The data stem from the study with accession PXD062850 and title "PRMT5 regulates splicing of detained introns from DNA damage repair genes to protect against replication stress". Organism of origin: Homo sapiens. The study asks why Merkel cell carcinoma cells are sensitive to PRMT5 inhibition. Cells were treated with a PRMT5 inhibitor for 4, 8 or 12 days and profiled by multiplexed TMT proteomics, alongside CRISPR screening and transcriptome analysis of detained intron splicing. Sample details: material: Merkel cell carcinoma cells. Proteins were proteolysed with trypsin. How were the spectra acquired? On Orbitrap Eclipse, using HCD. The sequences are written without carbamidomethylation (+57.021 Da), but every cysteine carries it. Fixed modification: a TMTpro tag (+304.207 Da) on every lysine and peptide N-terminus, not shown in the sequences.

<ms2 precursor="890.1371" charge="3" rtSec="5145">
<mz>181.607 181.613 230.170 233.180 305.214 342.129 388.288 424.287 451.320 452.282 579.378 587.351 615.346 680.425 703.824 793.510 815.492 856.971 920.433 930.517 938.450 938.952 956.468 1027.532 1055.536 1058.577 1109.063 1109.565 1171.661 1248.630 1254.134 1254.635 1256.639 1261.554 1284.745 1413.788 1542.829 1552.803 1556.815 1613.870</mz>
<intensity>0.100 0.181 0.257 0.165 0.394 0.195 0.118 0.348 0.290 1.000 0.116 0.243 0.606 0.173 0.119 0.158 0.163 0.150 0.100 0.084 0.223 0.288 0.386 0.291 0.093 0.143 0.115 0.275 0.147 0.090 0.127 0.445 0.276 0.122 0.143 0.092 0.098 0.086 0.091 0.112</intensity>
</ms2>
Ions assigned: no ion series assigned
ID: no peptide assigned
Neutral mass: 2667.389 Da